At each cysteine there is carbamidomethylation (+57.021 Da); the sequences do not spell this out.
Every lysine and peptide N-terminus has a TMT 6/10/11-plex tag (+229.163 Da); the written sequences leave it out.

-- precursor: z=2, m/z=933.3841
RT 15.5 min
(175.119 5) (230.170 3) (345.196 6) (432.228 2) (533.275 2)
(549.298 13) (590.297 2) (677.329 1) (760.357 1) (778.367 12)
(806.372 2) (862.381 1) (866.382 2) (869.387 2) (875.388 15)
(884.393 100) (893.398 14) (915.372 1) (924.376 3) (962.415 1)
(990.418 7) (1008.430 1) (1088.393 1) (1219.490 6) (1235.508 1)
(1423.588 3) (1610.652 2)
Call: DSTGSES[Phospho]DGGDSSSLR
Estimated confidence: firm, 99%
Could also be: none close
Modifications: phosphorylation on S7
Calculated mass: 1864.7527 Da
Explained intensity: 95%
Backbone bonds with an ion: 10 of 15
From protein: SH3 domain-containing kinase-binding protein 1 isoform X1 (sh3kbp1, A0AC58IRQ0)
Order not shown by the fragments: G9-D11, S12-L15
Identified fragments: y1 at 175.119, y5 at 549.298, y8 at 778.367, y9 at 893.398, b1 at 345.196, b2 at 432.228, b3 at 533.275, b4 at 590.297, b5 at 677.329, b6 at 806.372, b8 at 1088.393, y8-H2O at 760.357, y10-H3PO4 at 962.415, y13-H3PO4 at 1235.508, y15-H3PO4 at 1423.588, b7-H3PO4 at 875.388, b8-H3PO4 at 990.418, b11-H3PO4 at 1219.490, precursor-H3PO4^2+ at 884.393, precursor-H2O^2+ at 924.376, intact tag at 230.170

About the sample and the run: The sample was taken from Danio rerio. Digestion: trypsin. Peptides were fragmented with HCD and the spectra were recorded on Q Exactive Plus.